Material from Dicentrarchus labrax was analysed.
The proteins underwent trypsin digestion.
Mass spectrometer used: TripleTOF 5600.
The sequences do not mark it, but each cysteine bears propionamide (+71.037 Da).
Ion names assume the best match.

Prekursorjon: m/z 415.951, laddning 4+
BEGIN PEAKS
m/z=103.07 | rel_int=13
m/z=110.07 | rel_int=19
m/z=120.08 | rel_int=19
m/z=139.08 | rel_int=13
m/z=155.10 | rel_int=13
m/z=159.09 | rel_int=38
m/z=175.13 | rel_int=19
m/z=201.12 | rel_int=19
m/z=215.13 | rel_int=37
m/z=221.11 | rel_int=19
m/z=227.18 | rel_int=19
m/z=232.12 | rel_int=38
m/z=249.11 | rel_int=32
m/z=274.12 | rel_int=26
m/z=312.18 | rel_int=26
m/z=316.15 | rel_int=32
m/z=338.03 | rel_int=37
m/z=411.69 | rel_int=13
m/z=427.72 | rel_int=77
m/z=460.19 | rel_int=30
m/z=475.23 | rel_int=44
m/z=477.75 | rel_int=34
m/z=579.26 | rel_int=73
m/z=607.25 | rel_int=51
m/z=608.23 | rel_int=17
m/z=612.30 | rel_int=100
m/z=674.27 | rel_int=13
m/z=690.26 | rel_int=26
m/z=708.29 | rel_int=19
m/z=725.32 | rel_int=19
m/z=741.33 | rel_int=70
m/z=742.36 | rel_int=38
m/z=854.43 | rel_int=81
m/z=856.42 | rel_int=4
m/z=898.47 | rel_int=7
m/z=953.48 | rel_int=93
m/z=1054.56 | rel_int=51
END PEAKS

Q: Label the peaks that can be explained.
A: 312.18 is y2, 159.09 is y3^3+, 612.30 is y4, 741.33 is y5, 854.43 is y6, 427.72 is y6^2+, 953.48 is y7, 1054.56 is y8, 460.19 is b4, 607.25 is b5, 708.29 is b6, 579.26 is a5, 411.69 is precursor-17^4+, 110.07 is imm(H), 120.08 is imm(F)

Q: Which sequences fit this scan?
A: TGDWFTVLEHYHR
Certainty: 99%